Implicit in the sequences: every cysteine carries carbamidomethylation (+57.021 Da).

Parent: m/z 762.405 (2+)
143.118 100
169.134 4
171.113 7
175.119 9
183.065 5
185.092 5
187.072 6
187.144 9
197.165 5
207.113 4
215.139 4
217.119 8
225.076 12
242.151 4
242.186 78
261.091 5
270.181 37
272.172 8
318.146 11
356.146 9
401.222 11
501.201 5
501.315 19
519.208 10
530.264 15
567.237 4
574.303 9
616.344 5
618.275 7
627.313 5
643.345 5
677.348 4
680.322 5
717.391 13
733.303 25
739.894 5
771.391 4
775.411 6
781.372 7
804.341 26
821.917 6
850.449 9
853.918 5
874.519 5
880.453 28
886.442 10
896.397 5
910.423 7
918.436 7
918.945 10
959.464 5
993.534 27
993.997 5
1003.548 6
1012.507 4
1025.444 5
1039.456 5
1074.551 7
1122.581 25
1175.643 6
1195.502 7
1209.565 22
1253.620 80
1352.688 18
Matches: unidentified
Observed mass: 1522.795 Da

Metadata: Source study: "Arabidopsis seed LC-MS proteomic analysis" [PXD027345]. Material from Arabidopsis thaliana was analysed. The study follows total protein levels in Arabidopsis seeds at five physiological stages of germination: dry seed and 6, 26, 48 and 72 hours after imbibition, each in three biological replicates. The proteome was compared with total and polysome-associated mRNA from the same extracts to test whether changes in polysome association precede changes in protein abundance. Recorded for this sample: strain: Columbia-0; material: germinating seeds; genotype: wild type; extract: total protein, chloroform/methanol precipitation, tryptic digest. Protein cleavage by trypsin. Tandem mass spectra were obtained on Q Exactive HF by means of HCD fragmentation.